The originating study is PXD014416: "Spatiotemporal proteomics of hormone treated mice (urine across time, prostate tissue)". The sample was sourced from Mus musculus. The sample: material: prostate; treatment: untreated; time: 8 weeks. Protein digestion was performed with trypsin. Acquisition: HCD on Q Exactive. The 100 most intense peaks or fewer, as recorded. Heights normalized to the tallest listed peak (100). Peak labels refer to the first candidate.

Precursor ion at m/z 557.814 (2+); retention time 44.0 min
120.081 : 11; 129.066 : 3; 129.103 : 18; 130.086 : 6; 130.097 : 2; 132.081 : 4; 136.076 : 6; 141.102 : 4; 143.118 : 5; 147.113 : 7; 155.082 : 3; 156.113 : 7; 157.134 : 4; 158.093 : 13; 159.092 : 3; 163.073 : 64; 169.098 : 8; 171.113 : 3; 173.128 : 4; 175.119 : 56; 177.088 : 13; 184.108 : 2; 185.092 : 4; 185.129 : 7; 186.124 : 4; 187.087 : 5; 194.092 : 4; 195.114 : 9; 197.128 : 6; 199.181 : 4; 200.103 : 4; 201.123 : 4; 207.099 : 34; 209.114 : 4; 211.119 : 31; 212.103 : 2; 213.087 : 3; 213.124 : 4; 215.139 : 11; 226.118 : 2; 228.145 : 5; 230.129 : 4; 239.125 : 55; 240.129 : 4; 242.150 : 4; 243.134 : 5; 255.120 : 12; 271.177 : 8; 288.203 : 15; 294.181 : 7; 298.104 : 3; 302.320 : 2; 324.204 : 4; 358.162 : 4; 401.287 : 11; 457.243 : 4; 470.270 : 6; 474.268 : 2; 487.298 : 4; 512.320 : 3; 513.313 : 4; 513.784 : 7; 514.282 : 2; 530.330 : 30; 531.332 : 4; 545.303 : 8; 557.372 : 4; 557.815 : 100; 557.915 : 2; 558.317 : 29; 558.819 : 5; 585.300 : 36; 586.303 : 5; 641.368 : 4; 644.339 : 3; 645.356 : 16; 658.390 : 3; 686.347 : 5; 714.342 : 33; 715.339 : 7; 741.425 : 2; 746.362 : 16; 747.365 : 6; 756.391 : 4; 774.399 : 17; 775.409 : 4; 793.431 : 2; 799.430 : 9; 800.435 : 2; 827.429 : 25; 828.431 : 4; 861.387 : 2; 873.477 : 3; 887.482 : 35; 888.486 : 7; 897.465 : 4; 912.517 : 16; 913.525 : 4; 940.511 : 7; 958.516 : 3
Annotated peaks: 158.093: y1-NH3 | 175.119: y1 | 211.119: b2-NH3 | 215.139: internal-LE-CO | 228.145: b2 | 243.134: internal-LE | 271.177: y2-NH3 | 288.203: y2 | 324.204: b3-NH3 | 358.162: internal-LED | 401.287: y3 | 470.270: b4 | 512.320: y4-H2O | 513.784: y8-NH3^2+ | 514.282: y8-NH3^2+ 13C | 530.330: y4 | 531.332: y4 13C | 557.815: precursor^2+ | 558.317: precursor^2+ 13C | 558.819: precursor^2+ 13C2 | 585.300: b5 | 586.303: b5 13C | 645.356: y5 | 686.347: a6 | 714.342: b6 | 715.339: b6 13C | 756.391: y6-H2O | 774.399: y6 | 799.430: a7 | 800.435: a7 13C | 827.429: b7 | 828.431: b7 13C | 887.482: y7 | 888.486: y7 13C | 912.517: a8 | 913.525: a8 13C | 940.511: b8
Sequences that fit:
1) ARLEDELLR (0.99)
Modifications: none
Calculated mass: 1113.6142 Da
Intensity explained: 57%
Bond coverage: 7 of 8
Source protein: Synemin (Synm, Q70IV5)
Position in protein: 249-257
Taxon: Mus musculus
Stretches of unproven order: A1-R2